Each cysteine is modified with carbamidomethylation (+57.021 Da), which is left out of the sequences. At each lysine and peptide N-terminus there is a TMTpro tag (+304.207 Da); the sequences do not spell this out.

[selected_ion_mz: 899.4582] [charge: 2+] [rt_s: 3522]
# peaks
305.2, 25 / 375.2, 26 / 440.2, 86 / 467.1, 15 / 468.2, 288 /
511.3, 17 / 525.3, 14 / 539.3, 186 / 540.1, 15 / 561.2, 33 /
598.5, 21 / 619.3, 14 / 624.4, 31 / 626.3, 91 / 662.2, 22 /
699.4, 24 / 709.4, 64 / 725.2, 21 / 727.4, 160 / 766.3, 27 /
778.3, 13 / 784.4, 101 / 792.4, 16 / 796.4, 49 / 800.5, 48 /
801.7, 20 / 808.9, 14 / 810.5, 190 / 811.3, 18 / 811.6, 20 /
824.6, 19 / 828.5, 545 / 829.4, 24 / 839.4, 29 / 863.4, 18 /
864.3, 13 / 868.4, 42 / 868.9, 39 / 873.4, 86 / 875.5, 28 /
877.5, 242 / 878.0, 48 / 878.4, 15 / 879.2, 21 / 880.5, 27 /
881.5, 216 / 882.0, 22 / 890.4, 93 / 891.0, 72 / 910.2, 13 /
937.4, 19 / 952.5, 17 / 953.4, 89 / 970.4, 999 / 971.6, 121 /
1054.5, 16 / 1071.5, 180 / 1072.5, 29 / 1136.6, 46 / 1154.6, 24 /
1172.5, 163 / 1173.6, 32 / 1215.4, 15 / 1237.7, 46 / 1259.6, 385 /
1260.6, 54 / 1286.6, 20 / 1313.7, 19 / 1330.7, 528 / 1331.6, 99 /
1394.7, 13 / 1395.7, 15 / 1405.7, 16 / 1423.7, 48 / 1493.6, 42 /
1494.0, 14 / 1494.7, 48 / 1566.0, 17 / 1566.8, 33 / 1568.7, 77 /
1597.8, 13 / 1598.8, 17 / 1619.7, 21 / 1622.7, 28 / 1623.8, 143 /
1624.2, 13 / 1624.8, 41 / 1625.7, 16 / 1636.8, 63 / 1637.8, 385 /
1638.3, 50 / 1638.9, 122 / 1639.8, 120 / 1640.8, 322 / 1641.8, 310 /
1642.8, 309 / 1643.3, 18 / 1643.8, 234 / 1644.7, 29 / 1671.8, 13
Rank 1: YASTTPPNTWAER - very high, 99%
Mods: only the fixed ones
Chemical formula: C74[13C]7H121N19[15N]2O25
Theoretical neutral mass: 1796.9018 Da
Share of listed intensity explained: 58%
Backbone bonds with an ion: 11 of 12
Protein's organism: Streptomyces formicae
Neutral mass: 1796.902 Da
Residues whose order the peaks leave open: P7-N8
Fragment ions:
* 375.2 = y(3)
* 440.2 = a(1)
* 468.2 = b(1)
* 539.3 = b(2)
* 540.1 = b(2) isotope
* 561.2 = y(4)
* 598.5 = a(3)
* 626.3 = b(3)
* 662.2 = y(5)
* 699.4 = a(4)
* 709.4 = b(4)-H2O
* 727.4 = b(4)
* 800.5 = a(5)
* 810.5 = b(5)-H2O
* 811.3 = b(5)-H2O isotope
* 828.5 = b(5)
* 829.4 = b(5) isotope
* 873.4 = y(7)
* 890.4 = parent-H2O(2+)
* 953.4 = y(8)-NH3
* 970.4 = y(8)
* 971.6 = y(8) isotope
* 1071.5 = y(9)
* 1072.5 = y(9) isotope
* 1136.6 = b(8)
* 1154.6 = y(10)-H2O
* 1172.5 = y(10)
* 1173.6 = y(10) isotope
* 1237.7 = b(9)
* 1259.6 = y(11)
* 1260.6 = y(11) isotope
* 1330.7 = y(12)
* 1331.6 = y(12) isotope
* 1405.7 = b(10)-H2O
* 1423.7 = b(10)
* 1494.7 = b(11)
* 1623.8 = b(12)

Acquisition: Species: Streptomyces formicae. Sample conditions: material: whole-cell biomass; medium: SFM agar; time: 5 days growth. The proteins were cleaved with trypsin. Recorded with CID fragmentation (instrument: Orbitrap Eclipse). Fragments were measured at unit resolution, so match them within 0.5 m/z.